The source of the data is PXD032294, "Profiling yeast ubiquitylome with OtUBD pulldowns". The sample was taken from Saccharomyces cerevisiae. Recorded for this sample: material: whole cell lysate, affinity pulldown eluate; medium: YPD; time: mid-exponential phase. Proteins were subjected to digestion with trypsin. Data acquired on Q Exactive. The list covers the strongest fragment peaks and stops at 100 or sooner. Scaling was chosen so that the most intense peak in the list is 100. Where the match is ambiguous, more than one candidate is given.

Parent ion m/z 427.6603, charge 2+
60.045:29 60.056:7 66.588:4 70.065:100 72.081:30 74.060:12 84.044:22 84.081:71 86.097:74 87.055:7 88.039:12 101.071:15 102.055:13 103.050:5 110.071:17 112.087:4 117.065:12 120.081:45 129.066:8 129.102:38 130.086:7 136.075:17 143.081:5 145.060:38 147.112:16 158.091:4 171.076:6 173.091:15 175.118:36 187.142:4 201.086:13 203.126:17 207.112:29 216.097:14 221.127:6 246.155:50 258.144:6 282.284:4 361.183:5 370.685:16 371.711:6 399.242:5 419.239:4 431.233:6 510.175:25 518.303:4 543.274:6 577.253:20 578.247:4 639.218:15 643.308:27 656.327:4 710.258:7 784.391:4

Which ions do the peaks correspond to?
175.118 [y1+], 246.155 [y2+], 361.183 [y3+], 510.175 [y4+], 639.218 [y5+], 710.258 [y6+], 145.060 [b2+], 216.097 [b3+], 158.091 [y1-NH3+], 60.045 [a1+], 117.065 [a2+], 84.044 [imm(E-H2O)], 88.039 [imm(D)], 102.055 [imm(E)], 112.087 [imm(R-NH3)]

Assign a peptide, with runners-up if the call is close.
SGAEC[+45.9877]DAR
Estimated probability: 0.99

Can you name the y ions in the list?
y1, y2, y3, y4, y5 and y6.